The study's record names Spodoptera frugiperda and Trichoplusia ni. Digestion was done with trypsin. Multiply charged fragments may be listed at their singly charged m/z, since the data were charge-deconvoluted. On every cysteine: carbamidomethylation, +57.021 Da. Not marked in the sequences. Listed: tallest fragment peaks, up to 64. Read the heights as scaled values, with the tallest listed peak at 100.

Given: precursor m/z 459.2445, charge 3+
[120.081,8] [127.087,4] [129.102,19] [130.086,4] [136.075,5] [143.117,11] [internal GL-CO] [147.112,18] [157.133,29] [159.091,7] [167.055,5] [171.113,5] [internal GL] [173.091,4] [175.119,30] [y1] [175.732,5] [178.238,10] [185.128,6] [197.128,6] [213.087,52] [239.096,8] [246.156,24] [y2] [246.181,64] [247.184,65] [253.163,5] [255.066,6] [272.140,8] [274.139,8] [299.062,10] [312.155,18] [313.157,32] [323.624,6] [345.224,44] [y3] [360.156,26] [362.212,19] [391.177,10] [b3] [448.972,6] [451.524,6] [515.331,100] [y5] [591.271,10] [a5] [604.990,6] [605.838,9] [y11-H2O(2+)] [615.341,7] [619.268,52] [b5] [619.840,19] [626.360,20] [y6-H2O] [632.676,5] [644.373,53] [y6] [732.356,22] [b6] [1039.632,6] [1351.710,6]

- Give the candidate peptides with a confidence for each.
  1) M(ox)SRPMLEGLVAR (0.90)
2) MSRPM(ox)LEGLVAR (0.05)

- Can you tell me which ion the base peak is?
  m/z: 515.331 | Ion: y5 | Description: the last 5 residues (GLVAR), charge 1+